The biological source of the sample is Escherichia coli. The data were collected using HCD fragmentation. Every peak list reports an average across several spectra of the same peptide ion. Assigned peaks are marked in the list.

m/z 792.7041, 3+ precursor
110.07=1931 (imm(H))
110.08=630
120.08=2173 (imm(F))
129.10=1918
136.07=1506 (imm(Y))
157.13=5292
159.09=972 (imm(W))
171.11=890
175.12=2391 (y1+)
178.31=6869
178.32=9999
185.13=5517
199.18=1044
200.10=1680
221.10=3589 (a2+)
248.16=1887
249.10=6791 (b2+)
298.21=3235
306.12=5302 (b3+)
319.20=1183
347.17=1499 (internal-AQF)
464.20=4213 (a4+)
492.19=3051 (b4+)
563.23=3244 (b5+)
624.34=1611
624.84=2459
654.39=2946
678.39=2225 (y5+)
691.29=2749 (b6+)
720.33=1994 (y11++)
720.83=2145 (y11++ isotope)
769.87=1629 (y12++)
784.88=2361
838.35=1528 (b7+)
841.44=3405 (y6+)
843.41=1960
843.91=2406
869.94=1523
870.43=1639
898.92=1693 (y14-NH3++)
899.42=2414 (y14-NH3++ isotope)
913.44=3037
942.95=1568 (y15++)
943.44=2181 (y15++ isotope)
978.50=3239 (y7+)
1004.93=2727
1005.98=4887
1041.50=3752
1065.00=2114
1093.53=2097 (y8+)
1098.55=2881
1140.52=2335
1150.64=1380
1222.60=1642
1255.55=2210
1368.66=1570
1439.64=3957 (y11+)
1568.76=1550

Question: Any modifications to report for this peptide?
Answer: Yes, specifically cyclisation to pyroglutamate on Q1.

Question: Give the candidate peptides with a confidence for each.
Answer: Q(-17.03)HGWAQFVSMQDHYNLIYR (0.99)

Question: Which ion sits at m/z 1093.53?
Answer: It is y8+ at m/z 1093.53: the last 8 residues (DHYNLIYR), charge 1+.